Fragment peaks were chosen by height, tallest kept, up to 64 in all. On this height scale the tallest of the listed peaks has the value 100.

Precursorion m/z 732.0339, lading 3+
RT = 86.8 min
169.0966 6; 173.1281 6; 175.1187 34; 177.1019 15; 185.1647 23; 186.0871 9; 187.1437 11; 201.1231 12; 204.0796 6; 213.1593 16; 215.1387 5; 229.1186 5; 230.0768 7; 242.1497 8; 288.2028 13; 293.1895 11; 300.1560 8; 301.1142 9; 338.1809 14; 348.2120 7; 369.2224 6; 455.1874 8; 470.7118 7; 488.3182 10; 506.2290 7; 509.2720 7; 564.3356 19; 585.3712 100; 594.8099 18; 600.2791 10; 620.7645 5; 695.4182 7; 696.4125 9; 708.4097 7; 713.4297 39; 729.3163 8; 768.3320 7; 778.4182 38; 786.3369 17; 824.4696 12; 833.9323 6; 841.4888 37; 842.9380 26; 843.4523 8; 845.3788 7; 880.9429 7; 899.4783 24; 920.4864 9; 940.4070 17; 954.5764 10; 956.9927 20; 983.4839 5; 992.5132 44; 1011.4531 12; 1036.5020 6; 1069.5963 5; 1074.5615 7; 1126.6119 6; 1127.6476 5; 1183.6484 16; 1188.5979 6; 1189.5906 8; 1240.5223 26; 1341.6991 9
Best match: TVHFDEGPGAGGDLQQPSILR (almost certain)
Mods: none; Elemental formula: C95H148N28O32; Theoretical neutral mass: 2193.0814 Da; Bond coverage: 16 of 20; From protein: histidine kinase (regB, Q5LLQ5); Residues: 300-320; Species: Ruegeria pomeroyi; Neutral mass: 2193.080 Da; Order not shown by the fragments: T1-V2, F4-D5, P8-G9, S18-I19
Assignments: 175.1187 (y1 +R) | 288.2028 (y2 +L) | 488.3182 (y4 +SI) | 585.3712 (y5 +P) | 293.1895 (y5++) | 713.4297 (y6 +Q) | 841.4888 (y7 +Q) | 954.5764 (y8 +L) | 1069.5963 (y9 +D) | 1126.6119 (y10 +G) | 1183.6484 (y11 +G) | 201.1231 (b2 +TV) | 338.1809 (b3 +H) | 600.2791 (b5 +FD) | 729.3163 (b6 +E) | 786.3369 (b7 +G) | 940.4070 (b9 +PG) | 470.7118 (b9++) | 1011.4531 (b10 +A) | 506.2290 (b10++) | 1240.5223 (b13 +GGD) | 620.7645 (b13++) | 695.4182 (y6-H2O) | 348.2120 (y6-H2O++) | 824.4696 (y7-NH3) | 768.3320 (b7-H2O) | 845.3788 (b17-NH3++) | 173.1281 (a2) | 186.0871 (internal GAG) | 229.1186 (internal DL) | 230.0768 (internal GGD) | 242.1497 (internal LQ) | 301.1142 (internal AGGD) | 455.1874 (internal PGAGGD)

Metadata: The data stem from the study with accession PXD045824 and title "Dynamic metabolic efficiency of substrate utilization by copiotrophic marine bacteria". The study covers Alteromonas macleodii and Ruegeria pomeroyi DSS-3. The sample: strain: DSS-3; material: cells; medium: acetate. Digestion enzyme: trypsin. MS instrument: Orbitrap Fusion.